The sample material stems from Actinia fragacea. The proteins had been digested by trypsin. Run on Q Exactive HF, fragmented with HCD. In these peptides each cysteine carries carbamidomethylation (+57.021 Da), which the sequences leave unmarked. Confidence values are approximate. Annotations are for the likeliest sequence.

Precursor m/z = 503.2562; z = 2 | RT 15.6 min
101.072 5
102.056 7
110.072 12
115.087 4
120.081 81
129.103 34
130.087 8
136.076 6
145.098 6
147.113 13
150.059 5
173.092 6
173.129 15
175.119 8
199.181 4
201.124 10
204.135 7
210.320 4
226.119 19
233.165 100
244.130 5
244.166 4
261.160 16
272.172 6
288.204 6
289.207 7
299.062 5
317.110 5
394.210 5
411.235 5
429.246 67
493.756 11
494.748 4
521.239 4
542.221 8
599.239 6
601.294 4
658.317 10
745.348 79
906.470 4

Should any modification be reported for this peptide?
No modifications to list.

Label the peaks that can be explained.
147.113,y1 +K
204.135,y2 +G
429.246,y4 +PQ
601.294,y6 +GD
658.317,y7 +G
745.348,y8 +S
261.160,b2 +FI
129.103,y1-H2O
130.087,y1-NH3
411.235,y4-H2O
233.165,a2
173.129,internal IS-CO
201.124,internal IS
226.119,internal PQ
317.110,internal SGGD
101.072,immonium Q
120.081,immonium F

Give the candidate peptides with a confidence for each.
FISGGDPQGK [high, 99%]